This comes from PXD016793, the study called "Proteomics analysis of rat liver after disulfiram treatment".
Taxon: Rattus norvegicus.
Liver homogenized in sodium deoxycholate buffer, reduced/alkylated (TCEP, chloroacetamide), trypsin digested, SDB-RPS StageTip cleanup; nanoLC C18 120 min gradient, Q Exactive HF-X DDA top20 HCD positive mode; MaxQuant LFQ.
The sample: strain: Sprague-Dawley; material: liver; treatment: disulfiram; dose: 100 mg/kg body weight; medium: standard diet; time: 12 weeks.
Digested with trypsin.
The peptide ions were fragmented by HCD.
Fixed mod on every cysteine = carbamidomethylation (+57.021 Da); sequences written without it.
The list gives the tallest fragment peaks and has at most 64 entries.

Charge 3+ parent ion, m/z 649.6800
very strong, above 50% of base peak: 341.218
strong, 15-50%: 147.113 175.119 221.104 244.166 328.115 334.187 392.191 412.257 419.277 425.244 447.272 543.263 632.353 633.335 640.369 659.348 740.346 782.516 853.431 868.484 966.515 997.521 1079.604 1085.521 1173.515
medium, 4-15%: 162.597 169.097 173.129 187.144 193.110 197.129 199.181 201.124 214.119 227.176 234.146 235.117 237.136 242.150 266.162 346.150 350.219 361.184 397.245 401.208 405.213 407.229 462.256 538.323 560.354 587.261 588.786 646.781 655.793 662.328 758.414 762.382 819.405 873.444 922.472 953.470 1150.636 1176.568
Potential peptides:
* EPHKPFTIEDIEVAPPK (prob. 90%)
PTMs: none
Chemical formula: C90H139N21O27
Precursor error: +1.7 ppm
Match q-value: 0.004
Observed mass: 1946.018 Da
Termini: one end was not made by the enzyme
Order not fixed by the main ion series: E1-I8, D10-I11, E12-V13
Fragment assignments: 147.113 -> y1, 244.166 -> y2, 341.218 -> y3, 412.257 -> y4, 640.369 -> y6, 868.484 -> y8, 997.521 -> y9, 162.597 -> y3-NH3^2, 346.150 -> b3-H2O, 1176.568 -> b10-H2O, 588.786 -> b10-H2O^2